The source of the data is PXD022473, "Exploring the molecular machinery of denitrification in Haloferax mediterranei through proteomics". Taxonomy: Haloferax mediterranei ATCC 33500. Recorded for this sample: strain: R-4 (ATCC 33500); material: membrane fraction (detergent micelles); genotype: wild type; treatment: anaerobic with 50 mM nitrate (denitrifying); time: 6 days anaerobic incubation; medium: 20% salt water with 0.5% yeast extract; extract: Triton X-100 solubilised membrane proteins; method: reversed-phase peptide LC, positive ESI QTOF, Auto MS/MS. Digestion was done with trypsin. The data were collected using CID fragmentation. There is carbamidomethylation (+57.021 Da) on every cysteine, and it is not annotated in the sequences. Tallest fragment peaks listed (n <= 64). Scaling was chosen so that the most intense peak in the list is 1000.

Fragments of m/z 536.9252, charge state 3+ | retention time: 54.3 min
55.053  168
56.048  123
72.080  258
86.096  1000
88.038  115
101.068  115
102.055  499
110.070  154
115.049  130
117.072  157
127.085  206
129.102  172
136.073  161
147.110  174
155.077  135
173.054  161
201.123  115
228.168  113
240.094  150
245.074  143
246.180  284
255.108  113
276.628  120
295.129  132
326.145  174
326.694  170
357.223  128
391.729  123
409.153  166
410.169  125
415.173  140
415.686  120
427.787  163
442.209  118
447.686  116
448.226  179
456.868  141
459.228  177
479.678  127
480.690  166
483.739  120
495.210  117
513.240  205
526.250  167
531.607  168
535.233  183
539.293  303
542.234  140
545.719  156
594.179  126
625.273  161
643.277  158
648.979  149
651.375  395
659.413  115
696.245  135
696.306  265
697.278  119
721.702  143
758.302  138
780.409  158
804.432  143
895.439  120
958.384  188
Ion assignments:
246.180,y2
651.375,y5
780.409,y6
895.439,y7
448.226,y7^2+
483.739,y8^2+
542.234,b5
643.277,b6
415.173,b8^2+
958.384,b9
129.102,y1-18
228.168,y2-18
625.273,b6-18
696.306,b7-18
102.055,a1
72.080,imm. V
86.096,imm. L/I
88.038,imm. D
110.070,imm. H
136.073,imm. Y
Proposed sequence: EAHGFTADEIYEVK (fairly high)
Mods: none
Precursor error: +4.4 ppm
Share of listed intensity explained: 42%
Bond coverage: 6 of 13
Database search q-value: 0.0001